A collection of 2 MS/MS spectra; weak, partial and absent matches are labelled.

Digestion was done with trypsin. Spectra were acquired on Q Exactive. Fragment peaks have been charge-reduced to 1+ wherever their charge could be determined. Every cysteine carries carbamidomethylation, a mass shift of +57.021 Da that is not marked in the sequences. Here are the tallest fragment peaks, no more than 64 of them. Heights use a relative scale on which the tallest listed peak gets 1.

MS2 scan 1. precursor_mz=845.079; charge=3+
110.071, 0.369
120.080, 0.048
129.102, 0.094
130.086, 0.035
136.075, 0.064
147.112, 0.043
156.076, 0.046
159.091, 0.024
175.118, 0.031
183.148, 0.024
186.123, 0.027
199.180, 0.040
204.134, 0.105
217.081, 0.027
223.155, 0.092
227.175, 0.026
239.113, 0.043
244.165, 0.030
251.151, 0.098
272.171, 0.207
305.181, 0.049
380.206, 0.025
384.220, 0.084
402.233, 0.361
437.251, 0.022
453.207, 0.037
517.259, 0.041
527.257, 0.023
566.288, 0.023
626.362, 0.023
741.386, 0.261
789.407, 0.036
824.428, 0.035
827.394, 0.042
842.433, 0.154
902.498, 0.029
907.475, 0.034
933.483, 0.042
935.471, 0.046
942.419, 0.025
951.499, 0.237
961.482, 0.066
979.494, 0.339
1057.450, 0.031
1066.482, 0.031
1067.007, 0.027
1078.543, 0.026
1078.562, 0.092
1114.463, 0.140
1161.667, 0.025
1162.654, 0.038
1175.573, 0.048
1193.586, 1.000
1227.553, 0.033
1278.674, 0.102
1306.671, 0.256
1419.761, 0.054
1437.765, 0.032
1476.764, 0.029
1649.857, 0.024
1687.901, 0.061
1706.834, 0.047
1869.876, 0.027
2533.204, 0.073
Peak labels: 147.11 = y1 +K | 204.13 = y2 +G | 305.18 = y3 +T | 402.23 = y4 +P | 517.26 = y5 +D | 827.39 = y7 +YF | 942.42 = y8 +D | 1057.45 = y9 +N[Deamidated] | 1114.46 = y10 +G | 1227.55 = y11 +L | 626.36 = b5 | 741.39 = b6 +D | 842.43 = b7 +T | 979.49 = b8 +H | 1078.56 = b9 +V | 1193.59 = b10 +D | 1306.67 = b11 +L | 1419.76 = b12 +L | 1476.76 = b13 +G | 1706.83 = b15 +N[Deamidated]D | 1869.88 = b16 +Y | 129.10 = y1-H2O | 130.09 = y1-NH3 | 186.12 = y2-H2O | 384.22 = y4-H2O | 824.43 = b7-H2O | 961.48 = b8-H2O | 1175.57 = b10-H2O | 951.50 = a8 | 1278.67 = a11 | 2533.20 = precursor | 199.18 = int LL-CO | 217.08 = int DT | 227.18 = int LL | 239.11 = int TH | 453.21 = int DTHV | 110.07 = imm(H) | 120.08 = imm(F) | 136.08 = imm(Y)
Best hit: LRDIQDTHVDLLGN[Deamidated]DYFDPTGK 99%
Mods: deamidation on N14

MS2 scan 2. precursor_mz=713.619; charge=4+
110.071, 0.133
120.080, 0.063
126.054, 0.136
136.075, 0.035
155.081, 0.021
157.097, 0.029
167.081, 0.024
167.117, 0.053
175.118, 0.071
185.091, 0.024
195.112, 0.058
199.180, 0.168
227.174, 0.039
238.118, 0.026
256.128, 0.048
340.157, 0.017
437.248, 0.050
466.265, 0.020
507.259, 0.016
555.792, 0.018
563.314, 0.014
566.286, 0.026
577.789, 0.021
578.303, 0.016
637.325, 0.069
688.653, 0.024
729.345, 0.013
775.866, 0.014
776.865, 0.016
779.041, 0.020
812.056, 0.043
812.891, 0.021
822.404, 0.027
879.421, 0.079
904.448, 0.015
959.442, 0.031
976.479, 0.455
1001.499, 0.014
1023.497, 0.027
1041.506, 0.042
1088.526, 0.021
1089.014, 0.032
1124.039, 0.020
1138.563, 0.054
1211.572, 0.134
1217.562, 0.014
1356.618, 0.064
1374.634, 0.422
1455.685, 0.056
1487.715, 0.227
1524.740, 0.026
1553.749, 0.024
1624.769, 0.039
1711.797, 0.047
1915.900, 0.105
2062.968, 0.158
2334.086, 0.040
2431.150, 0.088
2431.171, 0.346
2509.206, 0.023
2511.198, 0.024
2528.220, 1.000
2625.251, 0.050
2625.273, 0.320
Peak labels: nothing assigned
Best hit: unidentified